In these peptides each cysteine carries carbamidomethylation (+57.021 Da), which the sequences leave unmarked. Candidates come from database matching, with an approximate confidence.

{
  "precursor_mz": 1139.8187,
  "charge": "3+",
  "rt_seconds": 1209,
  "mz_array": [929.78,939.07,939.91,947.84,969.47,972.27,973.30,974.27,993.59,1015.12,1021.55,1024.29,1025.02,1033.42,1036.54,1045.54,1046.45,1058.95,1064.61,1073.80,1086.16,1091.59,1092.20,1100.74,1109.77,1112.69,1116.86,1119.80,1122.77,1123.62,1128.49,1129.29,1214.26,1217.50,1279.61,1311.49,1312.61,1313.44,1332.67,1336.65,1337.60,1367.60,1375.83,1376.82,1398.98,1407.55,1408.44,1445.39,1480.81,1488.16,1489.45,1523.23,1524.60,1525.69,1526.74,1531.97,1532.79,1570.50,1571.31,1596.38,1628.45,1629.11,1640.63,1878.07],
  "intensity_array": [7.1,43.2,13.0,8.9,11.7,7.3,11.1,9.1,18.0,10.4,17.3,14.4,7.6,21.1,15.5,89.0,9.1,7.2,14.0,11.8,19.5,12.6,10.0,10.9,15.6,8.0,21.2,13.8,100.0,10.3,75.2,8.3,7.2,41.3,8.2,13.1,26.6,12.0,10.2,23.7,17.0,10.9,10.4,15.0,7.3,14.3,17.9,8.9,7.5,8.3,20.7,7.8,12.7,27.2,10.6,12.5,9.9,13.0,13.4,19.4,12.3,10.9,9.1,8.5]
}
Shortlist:
1) QVESSHSTESQEPSHQDSTPQHEEEYYNK	60%
Precursor neutral mass: 3416.434 Da
Fragment assignments:
  947.84 b17++
  1109.77 y18++
  1217.50 y20++
  1311.49 b12-H2O+
  1312.61 b12-NH3+
  1313.44 b12-NH3+ isotope
  1336.65 y10+
  1337.60 y10+ isotope
  1375.83 y23++
  1524.60 y12+

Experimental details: The sample is from Staphylococcus aureus subsp. aureus str. Newman. Digestion protease: trypsin. Fragmented using CID. Low-resolution MS/MS; allow 0.5 m/z on fragment masses.